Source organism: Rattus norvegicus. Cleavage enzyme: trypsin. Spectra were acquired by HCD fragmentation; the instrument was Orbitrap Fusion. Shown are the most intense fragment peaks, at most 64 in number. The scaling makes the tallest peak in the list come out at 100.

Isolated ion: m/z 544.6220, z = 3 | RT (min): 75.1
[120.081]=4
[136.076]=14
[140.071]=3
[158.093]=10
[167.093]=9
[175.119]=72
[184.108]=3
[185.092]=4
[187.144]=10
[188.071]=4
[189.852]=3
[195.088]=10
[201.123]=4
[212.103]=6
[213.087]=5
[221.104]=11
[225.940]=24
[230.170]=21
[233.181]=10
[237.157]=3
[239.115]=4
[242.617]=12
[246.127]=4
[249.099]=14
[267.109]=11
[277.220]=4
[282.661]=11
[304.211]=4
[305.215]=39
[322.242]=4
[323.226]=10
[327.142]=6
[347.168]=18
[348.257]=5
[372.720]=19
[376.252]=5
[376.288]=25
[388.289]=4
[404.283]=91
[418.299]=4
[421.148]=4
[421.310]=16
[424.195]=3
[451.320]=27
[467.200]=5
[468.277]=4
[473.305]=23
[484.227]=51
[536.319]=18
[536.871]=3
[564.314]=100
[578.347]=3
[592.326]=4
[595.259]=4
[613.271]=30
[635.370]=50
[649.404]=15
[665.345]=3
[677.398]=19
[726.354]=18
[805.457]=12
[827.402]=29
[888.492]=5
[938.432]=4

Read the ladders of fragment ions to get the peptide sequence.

The precursor ion at m/z 544.6220 carries charge 3+, so its neutral mass is 1630.844 Da.

y ladder as read from the C-terminus, with water plus a proton (19.018) as the base:
y1 175.119: +156.101 = R
y3 347.168: +172.049 = a gap that could be D + G
y4 484.227: +137.059 = H
y5 613.271: +129.044 = E
y6 726.354: +113.083 = L/I
y7 827.402: +101.048 = T
From the last y ion to the whole peptide (MH+): 804.45 = a stretch that the mass alone does not identify

b ladder as read from the N-terminus, with a proton (1.007) as the base:
b1 404.283: +403.276 = V with the terminal +304.21
b2 564.314: +160.031 = C(+57.02)
b3 677.398: +113.084 = L/I
b4 805.457: +128.059 = Q

These steps get as far as [TMTpro]-VC[Carbamidomethyl]LQTLEH{172.049}R, leaving the gaps open. L is written for L/I.

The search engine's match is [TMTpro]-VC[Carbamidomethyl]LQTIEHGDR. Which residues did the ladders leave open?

172.049 Da is GD, whose residues add up to 172.048.
Peptide mass: 1630.842 Da (calculated).

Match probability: 0.99
Explained peaks: 158.09 y1-NH3, 167.09 internal HG-CO, 175.12 y1, 195.09 internal HG, 239.12 internal EH-CO, 242.62 y4^2, 249.10 internal EH-H2O, 267.11 internal EH, 305.22 cleaved tag, 347.17 y3, 376.29 a1, 404.28 b1, 467.20 y4-NH3, 484.23 y4, 536.32 a2, 564.31 b2, 595.26 y5-H2O, 613.27 y5, 649.40 a3, 677.40 b3, 726.35 y6, 805.46 b4, 827.40 y7, 888.49 b5-H2O, 938.43 y8-NH3